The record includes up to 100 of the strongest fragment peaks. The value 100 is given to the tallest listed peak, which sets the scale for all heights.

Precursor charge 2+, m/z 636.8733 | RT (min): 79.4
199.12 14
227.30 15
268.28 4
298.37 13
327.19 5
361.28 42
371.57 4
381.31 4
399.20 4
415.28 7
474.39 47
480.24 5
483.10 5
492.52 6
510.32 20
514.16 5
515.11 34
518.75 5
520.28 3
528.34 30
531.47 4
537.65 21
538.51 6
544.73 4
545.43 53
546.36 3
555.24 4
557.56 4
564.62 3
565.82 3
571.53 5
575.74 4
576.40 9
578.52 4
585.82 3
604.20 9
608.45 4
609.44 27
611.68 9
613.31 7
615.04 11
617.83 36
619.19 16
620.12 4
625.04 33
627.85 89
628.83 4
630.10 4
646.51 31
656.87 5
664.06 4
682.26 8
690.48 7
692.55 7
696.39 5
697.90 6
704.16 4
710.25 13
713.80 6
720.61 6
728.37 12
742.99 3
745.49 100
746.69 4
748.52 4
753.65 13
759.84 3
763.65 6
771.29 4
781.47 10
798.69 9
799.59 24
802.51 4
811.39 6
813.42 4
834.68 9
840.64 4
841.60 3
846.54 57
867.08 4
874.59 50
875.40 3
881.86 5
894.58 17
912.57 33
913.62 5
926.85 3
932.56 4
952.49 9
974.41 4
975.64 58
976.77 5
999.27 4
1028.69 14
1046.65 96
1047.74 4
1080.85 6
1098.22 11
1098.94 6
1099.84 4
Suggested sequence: ILATEVTALWR
Chance of being right: 99%
Elemental formula: C59H97N15O16; Calculated mass: 1271.7238 Da; Bonds covered: 8 of 10; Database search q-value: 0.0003; Residues whose order the peaks leave open: W10-R11
Peak annotations: b(2) 227.30, b(3) 298.37, y(2) 361.28, b(4)-H2O 381.31, y(3) 474.39, b(5)-H2O 510.32, b(5) 528.34, y(4) 545.43, y(4) M+1 546.36, b(6)-H2O 609.44, p-H2O++ 627.85, y(5) 646.51, y(6) 745.49, b(8)-H2O 781.47, b(8) 799.59, y(7) 874.59, y(7) M+1 875.40, b(9)-H2O 894.58, b(9) 912.57, b(9) M+1 913.62, y(8) 975.64, y(8) M+1 976.77, y(9)-H2O 1028.69, y(9) 1046.65, y(9) M+1 1047.74

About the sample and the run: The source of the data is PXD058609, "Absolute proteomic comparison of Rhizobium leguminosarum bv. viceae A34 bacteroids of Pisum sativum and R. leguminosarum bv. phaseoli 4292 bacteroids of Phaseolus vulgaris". Recorded for this sample: material: root nodule bacteroids. Enzymatic digestion was performed using trypsin. Acquisition: CID on LTQ Orbitrap. Fragment tolerance: 0.5 m/z.